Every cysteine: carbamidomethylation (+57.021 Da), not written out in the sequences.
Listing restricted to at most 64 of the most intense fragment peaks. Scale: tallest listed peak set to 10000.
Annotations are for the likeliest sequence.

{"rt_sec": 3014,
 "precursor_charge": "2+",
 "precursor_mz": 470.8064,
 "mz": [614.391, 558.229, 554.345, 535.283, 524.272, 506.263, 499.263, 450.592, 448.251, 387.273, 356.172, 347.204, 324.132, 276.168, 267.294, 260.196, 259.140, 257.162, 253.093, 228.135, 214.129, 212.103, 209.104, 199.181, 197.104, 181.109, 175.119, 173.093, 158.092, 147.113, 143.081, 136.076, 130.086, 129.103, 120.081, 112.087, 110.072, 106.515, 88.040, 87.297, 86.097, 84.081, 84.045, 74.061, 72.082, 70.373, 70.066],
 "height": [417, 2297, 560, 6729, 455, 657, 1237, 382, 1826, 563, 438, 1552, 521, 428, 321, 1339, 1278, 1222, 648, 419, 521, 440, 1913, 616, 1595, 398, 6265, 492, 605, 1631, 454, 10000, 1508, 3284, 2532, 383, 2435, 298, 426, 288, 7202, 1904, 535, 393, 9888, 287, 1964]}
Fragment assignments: y1 +R 175.119; y3 +IV 387.273; y5 +NL 614.391; b2 +GR 214.129; b5 +LNL 554.345; y1-NH3 158.092; y2-NH3 257.162; b2-NH3 197.104; Imm-V 72.082; Imm-L/I 86.097; Imm-R-NH3 112.087
Candidate: GRLNLIVR [fairly confident, 85%]
Molecular formula: C41H77N15O10
Calculated monoisotopic mass: 939.5978 Da
Cleavages seen: 4 of 7
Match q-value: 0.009
Apparently also in the isolation window: HAFSDYGVSTATR [z=3] - b2 209.104; y2 276.168; y3 347.204; b3 356.172; y4 448.251; y5 535.283; b5 558.229

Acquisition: Conditions of this sample: organism: Helicobacter pylori. The proteins underwent trypsin digestion.